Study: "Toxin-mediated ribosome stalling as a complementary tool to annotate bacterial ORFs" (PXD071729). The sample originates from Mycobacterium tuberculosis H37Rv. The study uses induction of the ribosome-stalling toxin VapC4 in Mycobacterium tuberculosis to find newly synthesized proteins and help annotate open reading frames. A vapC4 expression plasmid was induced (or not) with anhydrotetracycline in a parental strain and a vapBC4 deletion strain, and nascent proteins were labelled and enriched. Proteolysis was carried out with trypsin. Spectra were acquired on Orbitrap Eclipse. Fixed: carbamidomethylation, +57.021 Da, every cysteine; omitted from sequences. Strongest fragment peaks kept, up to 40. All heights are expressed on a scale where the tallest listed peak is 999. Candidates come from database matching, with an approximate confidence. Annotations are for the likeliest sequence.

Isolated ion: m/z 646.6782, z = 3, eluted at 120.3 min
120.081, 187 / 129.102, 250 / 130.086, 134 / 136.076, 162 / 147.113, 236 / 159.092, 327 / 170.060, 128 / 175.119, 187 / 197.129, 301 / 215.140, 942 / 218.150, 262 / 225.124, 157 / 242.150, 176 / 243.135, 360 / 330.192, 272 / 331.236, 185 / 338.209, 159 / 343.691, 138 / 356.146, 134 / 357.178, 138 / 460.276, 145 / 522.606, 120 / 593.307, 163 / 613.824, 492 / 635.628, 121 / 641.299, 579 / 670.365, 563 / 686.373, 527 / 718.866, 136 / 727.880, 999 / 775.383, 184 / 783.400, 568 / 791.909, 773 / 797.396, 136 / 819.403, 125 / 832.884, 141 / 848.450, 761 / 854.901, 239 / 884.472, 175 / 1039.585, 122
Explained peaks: y1 +K (147.113), y2 +A (218.150), y3 +L (331.236), y4 +E (460.276), y6 +PE (686.373), y6++ (343.691), y8 +PT (884.472), y11++ +GRE (613.824), y12++ +L (670.365), y13++ +D (727.880), y14++ +Q (791.909), y15++ +L (848.450), b2 +EL (243.135), y1-H2O (129.102), y1-NH3 (130.086), y14-NH3++ (783.400), b2-H2O (225.124), b3-H2O (338.209), a2 (215.140), internal LQ (242.150), internal PEE (356.146), internal LQD (357.178)
ID: ELLQDLGREPTPEELAK 0.99
Mods: none | Formula: C84H140N22O30 | Mass error: +1.1 ppm | Explained intensity: 70% | Protein's organism: Mycobacterium tuberculosis | Neutral mass: 1937.013 Da